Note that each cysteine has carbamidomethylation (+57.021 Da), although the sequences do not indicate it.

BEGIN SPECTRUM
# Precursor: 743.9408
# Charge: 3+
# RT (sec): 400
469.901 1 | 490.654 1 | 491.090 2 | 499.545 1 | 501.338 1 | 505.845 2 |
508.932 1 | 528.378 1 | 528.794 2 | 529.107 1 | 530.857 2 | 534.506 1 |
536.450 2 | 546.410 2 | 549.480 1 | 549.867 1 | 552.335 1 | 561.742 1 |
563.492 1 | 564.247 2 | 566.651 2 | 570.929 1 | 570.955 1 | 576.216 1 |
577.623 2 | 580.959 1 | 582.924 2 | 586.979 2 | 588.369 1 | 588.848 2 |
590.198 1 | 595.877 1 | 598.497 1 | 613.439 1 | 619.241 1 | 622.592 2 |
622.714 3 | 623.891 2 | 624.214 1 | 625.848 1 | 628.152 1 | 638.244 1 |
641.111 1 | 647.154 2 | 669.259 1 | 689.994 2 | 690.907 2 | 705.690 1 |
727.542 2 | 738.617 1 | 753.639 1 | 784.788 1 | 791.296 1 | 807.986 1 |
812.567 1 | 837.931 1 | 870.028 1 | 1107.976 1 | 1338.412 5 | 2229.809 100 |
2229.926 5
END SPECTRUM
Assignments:
622.714: y10²⁺
2229.809: precursor
Candidates:
1. RQDNQNDDSEEHDDGGY(+79.97)R 0.50
2. RQDNQNDDS(+79.97)EEHDDGGYR 0.10
Same sequence; the site is what is uncertain.

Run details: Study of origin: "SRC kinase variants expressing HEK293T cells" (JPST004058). Derived from Homo sapiens. Experimental condition: strain: HEK293T; material: cell lysate; extract: TiO2 phosphopeptide enrichment. Digested with trypsin.